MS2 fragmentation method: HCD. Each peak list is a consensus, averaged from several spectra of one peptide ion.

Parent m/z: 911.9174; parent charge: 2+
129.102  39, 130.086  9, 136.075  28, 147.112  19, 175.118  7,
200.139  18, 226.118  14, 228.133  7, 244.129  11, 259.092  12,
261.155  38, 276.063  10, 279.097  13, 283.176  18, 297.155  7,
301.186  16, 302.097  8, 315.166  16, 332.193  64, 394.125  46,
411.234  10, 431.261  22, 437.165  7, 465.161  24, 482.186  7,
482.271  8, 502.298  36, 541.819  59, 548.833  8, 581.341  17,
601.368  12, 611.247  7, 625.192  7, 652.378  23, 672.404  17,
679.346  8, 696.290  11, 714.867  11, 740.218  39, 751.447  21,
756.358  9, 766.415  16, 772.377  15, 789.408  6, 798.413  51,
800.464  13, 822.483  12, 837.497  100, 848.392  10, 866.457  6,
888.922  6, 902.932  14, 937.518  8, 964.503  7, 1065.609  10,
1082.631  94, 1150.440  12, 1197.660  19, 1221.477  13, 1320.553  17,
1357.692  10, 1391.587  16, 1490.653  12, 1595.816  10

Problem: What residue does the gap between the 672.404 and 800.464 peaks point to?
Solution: gap=128.060; residue=glutamine (Q); residue mass=128.059

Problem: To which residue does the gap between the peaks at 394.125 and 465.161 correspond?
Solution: The residue mass of alanine (A) is 71.037, which matches the gap of 71.036.

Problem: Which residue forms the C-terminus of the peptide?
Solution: Residue: lysine (K).

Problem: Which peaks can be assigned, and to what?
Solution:
147.112: y1+ +K
261.155: y2+ +N
332.193: y3+ +A
431.261: y4+ +V
502.298: y5+ +A
601.368: y6+ +V
672.404: y7+ +A
800.464: y8+ +Q
279.097: b2+ +YD
394.125: b3+ +D
465.161: b4+ +A
625.192: b5+ +C[+57.0215]
740.218: b6+ +D
129.102: y1-H2O+
130.086: y1-NH3+
244.129: y2-NH3+
315.166: y3-NH3+
437.165: a4+
302.097: int. DDA
136.075: immonium Y

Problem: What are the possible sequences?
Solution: YDDAC[+57.0215]DPK[+58.0055]QAVAVANK
Posterior probability: 99%
Competing matches: nothing close

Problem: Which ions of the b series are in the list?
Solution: b2, b3, b4, b5 and b6.